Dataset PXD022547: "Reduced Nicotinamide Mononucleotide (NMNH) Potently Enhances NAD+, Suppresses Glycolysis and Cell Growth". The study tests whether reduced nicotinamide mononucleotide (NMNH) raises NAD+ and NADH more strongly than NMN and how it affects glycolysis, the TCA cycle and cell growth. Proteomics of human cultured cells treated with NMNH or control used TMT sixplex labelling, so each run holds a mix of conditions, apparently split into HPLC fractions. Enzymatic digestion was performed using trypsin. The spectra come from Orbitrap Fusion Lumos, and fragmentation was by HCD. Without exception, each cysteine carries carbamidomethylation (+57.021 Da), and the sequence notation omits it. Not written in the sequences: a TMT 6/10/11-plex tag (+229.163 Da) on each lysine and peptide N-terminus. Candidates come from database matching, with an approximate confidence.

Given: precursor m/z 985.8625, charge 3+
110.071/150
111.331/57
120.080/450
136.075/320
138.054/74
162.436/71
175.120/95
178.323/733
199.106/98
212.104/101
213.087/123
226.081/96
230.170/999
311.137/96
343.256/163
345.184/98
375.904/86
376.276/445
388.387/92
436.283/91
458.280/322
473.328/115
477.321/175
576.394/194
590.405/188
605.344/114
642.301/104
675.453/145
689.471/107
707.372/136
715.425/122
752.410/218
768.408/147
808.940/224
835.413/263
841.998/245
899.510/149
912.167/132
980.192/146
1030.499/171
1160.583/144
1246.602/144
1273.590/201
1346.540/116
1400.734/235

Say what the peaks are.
{"120.080": "imm(F)", "136.075": "imm(Y)", "230.170": "whole tag", "343.256": "b(1)", "376.276": "y(1)", "458.280": "b(2)", "576.394": "y(3)", "605.344": "b(3)", "675.453": "y(4)", "768.408": "b(4)", "841.998": "y(10)++", "980.192": "parent-NH3+++", "1030.499": "b(6)", "1273.590": "b(8)"}

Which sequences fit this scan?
{"IDFYFDENPYFENKVLSK": "99%"}

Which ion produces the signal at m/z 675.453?
For m/z 675.453, the assignment is y(4): the last 4 residues (VLSK), charge 1+.

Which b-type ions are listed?
b1, b2, b3, b4, b6 and b8.